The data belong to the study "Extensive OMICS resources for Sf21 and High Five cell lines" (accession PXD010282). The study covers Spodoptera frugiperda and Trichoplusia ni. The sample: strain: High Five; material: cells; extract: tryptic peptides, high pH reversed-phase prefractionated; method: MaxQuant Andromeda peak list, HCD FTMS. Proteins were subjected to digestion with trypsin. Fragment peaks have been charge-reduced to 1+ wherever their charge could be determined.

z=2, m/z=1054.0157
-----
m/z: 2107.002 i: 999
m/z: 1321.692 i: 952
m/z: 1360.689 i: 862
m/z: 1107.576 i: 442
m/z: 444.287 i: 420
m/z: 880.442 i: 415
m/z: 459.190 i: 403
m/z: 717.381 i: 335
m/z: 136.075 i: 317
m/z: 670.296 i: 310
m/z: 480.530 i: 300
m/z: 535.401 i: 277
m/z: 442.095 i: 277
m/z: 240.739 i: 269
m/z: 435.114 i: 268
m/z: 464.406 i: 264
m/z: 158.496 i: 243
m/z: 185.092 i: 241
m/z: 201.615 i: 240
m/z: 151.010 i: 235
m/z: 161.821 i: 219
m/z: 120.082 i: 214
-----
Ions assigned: y4 = 444.287, y7 +ADS = 717.381, y8 +Y = 880.442, y10 +VQ = 1107.576, y12 +TL = 1321.692, imm Y = 136.075
Peptide: QTYTYETLVQYADSPLSK, probability 90%
Elemental formula: C95H143N21O33
Calculated monoisotopic mass: 2106.0157 Da
Mass error: +0.5 ppm
Explained intensity: 34%
Backbone bonds with an ion: 5 of 17
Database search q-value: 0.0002
Protein: Eukaryotic translation initiation factor 4E-binding protein Mextli isoform X1 (LOC113493257, A0A7E5VF71)
Location: 444-461
Protein's organism: Trichoplusia ni
Precursor neutral mass: 2106.017 Da
Residues the ladder does not order: Q1-E6, T7-L8, V9-Q10, A12-S14, P15-K18